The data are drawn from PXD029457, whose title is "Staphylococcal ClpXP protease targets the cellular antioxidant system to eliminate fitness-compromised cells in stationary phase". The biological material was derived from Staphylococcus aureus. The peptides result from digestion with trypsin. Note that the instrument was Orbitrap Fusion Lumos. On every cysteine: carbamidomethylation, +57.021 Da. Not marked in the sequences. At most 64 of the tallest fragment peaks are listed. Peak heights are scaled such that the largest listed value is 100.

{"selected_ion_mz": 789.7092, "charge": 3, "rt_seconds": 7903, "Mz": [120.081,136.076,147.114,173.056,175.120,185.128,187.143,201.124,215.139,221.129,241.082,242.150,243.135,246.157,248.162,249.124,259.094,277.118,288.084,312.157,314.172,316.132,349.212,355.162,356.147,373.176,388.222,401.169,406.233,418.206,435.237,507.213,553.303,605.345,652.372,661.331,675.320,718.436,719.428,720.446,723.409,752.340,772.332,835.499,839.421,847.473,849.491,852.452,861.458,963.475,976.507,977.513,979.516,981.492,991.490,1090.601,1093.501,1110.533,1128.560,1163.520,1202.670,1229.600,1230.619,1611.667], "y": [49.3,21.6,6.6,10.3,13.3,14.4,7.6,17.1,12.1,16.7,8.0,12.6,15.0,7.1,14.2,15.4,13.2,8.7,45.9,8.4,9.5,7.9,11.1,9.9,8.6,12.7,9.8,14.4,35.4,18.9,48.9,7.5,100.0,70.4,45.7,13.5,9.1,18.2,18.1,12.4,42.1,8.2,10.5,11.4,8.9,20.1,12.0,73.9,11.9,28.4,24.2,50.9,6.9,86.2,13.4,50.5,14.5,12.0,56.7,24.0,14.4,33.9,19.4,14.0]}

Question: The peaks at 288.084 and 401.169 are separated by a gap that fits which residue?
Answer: The residue matching the gap of 113.085 is leucine or isoleucine (L/I), residue mass 113.084.

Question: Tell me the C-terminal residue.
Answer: It is lysine (K).

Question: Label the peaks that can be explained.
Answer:
  553.303 y5
  981.492 y9
  852.452 y8
  1128.560 y10
  120.081 imm. F
  288.084 b3
  652.372 y6
  723.409 y7
  406.233 y4
  1229.600 y11
  963.475 y9-H2O
  136.076 imm. Y
  221.129 internal TF-CO
  249.124 internal TF
  401.169 b4
  248.162 y2
  259.094 internal EE
  373.176 a4
  242.150 internal LQ
  215.139 internal TL
  349.212 y3
  173.056 b2
  388.222 y4-H2O
  277.118 internal FE
  241.082 internal EE-H2O
  187.143 internal TL-CO
  507.213 internal TFEE
  147.114 y1

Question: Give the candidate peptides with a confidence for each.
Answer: GDDLQYTMTLTFEEAVFGTTK 99%

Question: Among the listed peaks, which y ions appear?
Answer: y1, y2, y3, y4, y5, y6, y7, y8, y9, y10 and y11.